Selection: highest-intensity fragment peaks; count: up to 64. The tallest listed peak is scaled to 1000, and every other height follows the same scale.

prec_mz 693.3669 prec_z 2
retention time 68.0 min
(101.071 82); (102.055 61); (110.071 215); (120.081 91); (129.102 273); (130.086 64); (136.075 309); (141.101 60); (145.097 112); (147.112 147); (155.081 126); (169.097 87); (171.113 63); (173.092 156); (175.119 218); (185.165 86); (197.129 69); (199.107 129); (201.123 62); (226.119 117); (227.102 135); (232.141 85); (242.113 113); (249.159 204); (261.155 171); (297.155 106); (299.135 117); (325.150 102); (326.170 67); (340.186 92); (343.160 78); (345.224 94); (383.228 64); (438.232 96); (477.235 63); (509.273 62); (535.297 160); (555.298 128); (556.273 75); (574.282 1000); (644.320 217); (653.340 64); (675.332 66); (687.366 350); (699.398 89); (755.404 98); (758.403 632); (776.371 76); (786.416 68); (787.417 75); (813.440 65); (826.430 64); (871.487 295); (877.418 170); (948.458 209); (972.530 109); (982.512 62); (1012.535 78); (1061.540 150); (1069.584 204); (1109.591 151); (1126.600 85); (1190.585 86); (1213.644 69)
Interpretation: ATSGPTLALPSEGGK
Chance of being right: 99%
Alternatives: n/a
Modified residues: none; Calculated monoisotopic mass: 1384.7198 Da; Error: -0.4 ppm; Matched intensity: 54%; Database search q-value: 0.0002; Protein: Potassium channel subfamily T member 2 (Kcnt2, D3Z649)
Ion assignments:
102.055 → immonium E
129.102 → y1-H2O
130.086 → y1-NH3
145.097 → a2
147.112 → y1
155.081 → b2-H2O
171.113 → internal PT-CO
173.092 → b2
199.107 → internal PT
242.113 → b3-H2O
261.155 → y3
299.135 → b4-H2O
343.160 → internal TSGP
383.228 → internal PTLA
535.297 → y11²⁺
555.298 → y12-NH3²⁺
556.273 → y6-H2O
574.282 → y6
687.366 → y7
758.403 → y8
871.487 → y9
972.530 → y10
1069.584 → y11
1109.591 → y12-NH3
1126.600 → y12
1213.644 → y13

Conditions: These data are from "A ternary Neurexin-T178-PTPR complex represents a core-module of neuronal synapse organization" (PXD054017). Species listed for the study: Mus musculus and Rattus norvegicus. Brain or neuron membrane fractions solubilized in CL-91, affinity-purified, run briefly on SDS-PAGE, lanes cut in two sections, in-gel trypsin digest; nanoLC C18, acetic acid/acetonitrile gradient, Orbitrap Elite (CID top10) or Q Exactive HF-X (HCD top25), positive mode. Sample details: material: brain membrane fraction; treatment: none (input membranes); method: Q Exactive HF-X, HCD top25. Digestion enzyme: trypsin. Fragmentation was done with HCD.